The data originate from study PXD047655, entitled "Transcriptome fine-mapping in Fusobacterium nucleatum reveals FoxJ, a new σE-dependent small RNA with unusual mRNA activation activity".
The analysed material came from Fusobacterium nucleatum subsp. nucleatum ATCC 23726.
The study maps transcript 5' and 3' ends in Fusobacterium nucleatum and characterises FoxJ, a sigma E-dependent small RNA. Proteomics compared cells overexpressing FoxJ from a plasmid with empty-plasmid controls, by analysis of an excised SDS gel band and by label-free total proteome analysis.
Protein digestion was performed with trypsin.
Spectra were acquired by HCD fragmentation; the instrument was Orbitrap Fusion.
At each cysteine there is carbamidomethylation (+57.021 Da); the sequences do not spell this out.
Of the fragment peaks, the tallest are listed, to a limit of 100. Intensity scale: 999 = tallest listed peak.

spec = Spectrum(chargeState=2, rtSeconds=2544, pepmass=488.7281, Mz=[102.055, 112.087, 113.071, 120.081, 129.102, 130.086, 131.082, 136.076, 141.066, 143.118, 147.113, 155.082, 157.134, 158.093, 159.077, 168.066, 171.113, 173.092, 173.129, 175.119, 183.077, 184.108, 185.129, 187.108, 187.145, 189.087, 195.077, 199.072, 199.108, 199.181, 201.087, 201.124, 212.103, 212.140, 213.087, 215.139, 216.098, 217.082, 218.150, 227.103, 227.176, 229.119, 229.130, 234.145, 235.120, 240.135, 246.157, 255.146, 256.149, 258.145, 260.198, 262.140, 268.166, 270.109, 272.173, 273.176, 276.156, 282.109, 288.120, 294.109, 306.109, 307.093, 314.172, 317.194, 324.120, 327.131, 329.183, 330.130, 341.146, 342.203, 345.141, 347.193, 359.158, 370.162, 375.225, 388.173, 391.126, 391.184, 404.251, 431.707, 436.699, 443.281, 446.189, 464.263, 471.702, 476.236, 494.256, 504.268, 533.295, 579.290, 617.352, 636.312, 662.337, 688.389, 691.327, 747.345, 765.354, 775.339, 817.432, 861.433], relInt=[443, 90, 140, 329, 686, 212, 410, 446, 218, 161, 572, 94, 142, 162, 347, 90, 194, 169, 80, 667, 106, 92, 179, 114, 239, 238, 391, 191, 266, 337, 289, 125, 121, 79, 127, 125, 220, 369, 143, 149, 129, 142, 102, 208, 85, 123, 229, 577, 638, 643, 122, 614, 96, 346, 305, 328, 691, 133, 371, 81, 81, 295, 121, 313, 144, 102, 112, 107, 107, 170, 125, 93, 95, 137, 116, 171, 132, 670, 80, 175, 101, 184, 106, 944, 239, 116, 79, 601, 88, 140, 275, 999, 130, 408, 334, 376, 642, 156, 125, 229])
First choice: NPEGDFAAR (firm)
Elemental formula: C41H61N13O15
Calculated mass: 975.4410 Da
Error: +0.7 ppm
Share of listed intensity explained: 26%
Cleavages seen: 8 of 8
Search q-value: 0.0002
Source protein: UDP-N-acetylenolpyruvoylglucosamine reductase (murB, Q8RDQ3)
Residues: 210-218
Organism: Fusobacterium nucleatum
Stretches of unproven order: none
Marked peaks: 102.06 = imm. E; 112.09 = imm. R-NH3; 120.08 = imm. F; 158.09 = y(1)-NH3; 175.12 = y(1); 184.11 = a(2); 195.08 = b(2)-NH3; 212.10 = b(2); 229.13 = y(2)-NH3; 246.16 = y(2); 317.19 = y(3); 324.12 = b(3)-NH3; 341.15 = b(3); 431.71 = y(8)^2; 464.26 = y(4); 579.29 = y(5); 636.31 = y(6); 747.35 = y(7)-H2O; 765.35 = y(7)